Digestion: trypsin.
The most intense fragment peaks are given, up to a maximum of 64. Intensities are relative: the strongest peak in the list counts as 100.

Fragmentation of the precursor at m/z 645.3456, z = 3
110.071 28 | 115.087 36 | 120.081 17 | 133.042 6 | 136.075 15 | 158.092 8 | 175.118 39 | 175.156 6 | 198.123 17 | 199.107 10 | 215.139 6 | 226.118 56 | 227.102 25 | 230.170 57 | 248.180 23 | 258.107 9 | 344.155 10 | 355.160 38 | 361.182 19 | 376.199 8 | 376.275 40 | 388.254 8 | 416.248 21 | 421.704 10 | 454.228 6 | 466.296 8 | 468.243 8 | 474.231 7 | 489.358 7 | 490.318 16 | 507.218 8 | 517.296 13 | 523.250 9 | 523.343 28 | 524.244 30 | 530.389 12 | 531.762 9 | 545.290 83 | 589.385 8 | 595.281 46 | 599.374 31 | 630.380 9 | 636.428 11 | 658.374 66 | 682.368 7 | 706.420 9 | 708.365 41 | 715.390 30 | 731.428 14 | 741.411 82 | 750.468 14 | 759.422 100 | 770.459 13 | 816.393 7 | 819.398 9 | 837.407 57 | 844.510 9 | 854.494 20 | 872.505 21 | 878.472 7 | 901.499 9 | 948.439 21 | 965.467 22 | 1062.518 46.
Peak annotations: y1 (175.12), y3 (361.18), y4 (524.24), y5 (595.28), y6 (708.37), y7 (837.41), y8 (965.47), y9 (1062.52), y9(2+) (531.76), b1 (416.25), b2 (545.29), b3 (658.37), b4 (759.42), b5 (872.51), y1-17 (158.09), y3-17 (344.16), y4-17 (507.22), y7-18 (819.40), y8-17 (948.44), y8-18(2+) (474.23), y9-17(2+) (523.25), b4-18 (741.41), b5-18 (854.49), a1 (388.25), a2 (517.30), a3 (630.38), a4 (731.43), a5 (844.51), PQ-28 internal (198.12), LT internal (215.14), PQ internal (226.12), QE internal (258.11), PQE internal (355.16), IPQE internal (468.24), Y immonium (136.08), intact tag (230.17)
Likeliest peptide: (tmt)-WELTIPQELAYGER (confidence 0.99)
Mods: a TMT 6/10/11-plex tag on the N-terminus; Molecular formula: C86[13C]4H137N20[15N]O26; Share of listed intensity explained: 70%; Backbone bonds with an ion: 12 of 13; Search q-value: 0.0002; Stretches of unproven order: G12-E13